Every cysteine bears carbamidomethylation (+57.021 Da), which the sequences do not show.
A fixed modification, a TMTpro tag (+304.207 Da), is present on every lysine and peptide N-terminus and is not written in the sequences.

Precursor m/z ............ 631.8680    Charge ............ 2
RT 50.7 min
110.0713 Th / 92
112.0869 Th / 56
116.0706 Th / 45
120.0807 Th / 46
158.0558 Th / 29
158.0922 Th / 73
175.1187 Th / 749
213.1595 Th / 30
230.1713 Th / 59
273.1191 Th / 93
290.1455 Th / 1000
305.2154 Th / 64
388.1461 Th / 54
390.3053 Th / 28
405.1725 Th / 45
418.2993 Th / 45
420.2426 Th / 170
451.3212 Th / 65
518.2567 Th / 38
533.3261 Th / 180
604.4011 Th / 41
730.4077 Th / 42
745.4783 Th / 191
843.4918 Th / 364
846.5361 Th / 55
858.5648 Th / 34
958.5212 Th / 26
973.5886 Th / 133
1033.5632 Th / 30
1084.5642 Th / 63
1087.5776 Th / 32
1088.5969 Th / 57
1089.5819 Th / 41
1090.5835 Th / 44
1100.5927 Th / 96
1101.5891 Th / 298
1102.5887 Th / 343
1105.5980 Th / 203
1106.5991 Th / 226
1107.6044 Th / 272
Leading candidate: DLVIIDDR - confident
Mods: only the fixed ones; Molecular formula: C49[13C]7H96N12[15N]2O18; Mass error: +0.9 ppm; Explained intensity: 60%; From protein: Polyphosphoinositide phosphatase (FIG4, Q92562); Protein positions: 48-55; Taxon: Homo sapiens; Order not fixed by the main ion series: V3-I4
Peak identities:
y1 +R 175.12
y2 +D 290.15
y3 +D 405.17
y4 +I 518.26
y6 +VI 730.41
y7 +L 843.49
b1 +D 420.24
b2 +L 533.33
b4 +VI 745.48
b5 +I 858.56
b6 +D 973.59
y1-NH3 158.09
y2-NH3 273.12
y3-NH3 388.15
a3 604.40
internal LV 213.16
imm R-NH3 112.09
tag ion 305.22

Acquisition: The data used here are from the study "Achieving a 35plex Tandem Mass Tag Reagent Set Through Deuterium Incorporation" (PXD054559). The sample comes from Homo sapiens. The digesting enzyme was trypsin. Fragmented using HCD.